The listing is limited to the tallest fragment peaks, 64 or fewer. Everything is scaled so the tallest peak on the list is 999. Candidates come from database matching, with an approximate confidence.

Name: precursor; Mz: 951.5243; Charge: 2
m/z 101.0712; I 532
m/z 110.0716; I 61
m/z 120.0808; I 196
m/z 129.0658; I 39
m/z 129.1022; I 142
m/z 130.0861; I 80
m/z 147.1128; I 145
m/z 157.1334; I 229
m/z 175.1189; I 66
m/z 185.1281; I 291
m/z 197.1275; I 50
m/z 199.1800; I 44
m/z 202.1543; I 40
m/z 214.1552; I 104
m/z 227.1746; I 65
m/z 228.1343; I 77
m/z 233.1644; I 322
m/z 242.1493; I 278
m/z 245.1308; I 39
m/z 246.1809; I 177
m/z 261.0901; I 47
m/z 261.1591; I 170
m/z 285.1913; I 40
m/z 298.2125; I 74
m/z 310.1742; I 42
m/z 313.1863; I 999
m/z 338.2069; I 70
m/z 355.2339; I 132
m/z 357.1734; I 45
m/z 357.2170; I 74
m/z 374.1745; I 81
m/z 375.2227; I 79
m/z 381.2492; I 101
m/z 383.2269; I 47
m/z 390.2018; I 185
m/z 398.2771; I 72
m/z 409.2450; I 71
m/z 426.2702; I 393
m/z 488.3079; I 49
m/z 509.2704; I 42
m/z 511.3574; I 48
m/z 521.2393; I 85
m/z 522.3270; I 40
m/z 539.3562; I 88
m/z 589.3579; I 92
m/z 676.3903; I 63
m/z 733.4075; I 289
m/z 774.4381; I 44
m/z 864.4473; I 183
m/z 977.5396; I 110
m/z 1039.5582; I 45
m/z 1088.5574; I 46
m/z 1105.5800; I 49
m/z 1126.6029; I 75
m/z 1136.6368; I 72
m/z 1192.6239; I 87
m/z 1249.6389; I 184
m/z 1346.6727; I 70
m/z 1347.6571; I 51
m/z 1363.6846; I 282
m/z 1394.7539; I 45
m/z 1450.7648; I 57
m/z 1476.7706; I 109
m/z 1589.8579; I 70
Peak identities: immonium Q = 101.0712 | y1-H2O = 129.1022 | y1-NH3 = 130.0861 | y1 = 147.1128 | a2 = 157.1334 | b2 = 185.1281 | int(LL-CO) = 199.1800 | int(LQ-CO) = 214.1552 | int(LL) = 227.1746 | int(LN) = 228.1343 | int(LQ) = 242.1493 | int(LM) = 245.1308 | y2 = 246.1809 | a3 = 285.1913 | b3 = 313.1863 | int(LQL) = 355.2339 | y3-H2O = 357.2170 | y3 = 375.2227 | a4 = 398.2771 | b4-NH3 = 409.2450 | b4 = 426.2702 | y4 = 488.3079 | a5 = 511.3574 | b5-NH3 = 522.3270 | b5 = 539.3562 | y5 = 589.3579 | y6 = 676.3903 | y7 = 733.4075 | y8 = 864.4473 | y9 = 977.5396 | y10-NH3 = 1088.5574 | y10 = 1105.5800 | y11 = 1192.6239 | y12 = 1249.6389 | y13-NH3 = 1346.6727 | y13 = 1363.6846 | y14 = 1476.7706 | y15 = 1589.8579
Putative IDs:
1. ALQLLNGSQLMGSTIEVK (prob. 99%)
Monoisotopic mass: 1901.0292 Da; Precursor error: +2.5 ppm; Share of listed intensity explained: 73%; Backbone bonds with an ion: 16 of 17; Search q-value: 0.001; From protein: RRM domain-containing protein (PCOR1329_LOCUS31222, A0ABN9SP09); Location: 49-66; Neutral mass: 1901.034 Da

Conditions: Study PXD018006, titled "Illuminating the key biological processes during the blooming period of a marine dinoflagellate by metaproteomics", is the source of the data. The sample under study is from Prorocentrum donghaiense. Protease for the digest: trypsin. Setup: Q Exactive HF, HCD.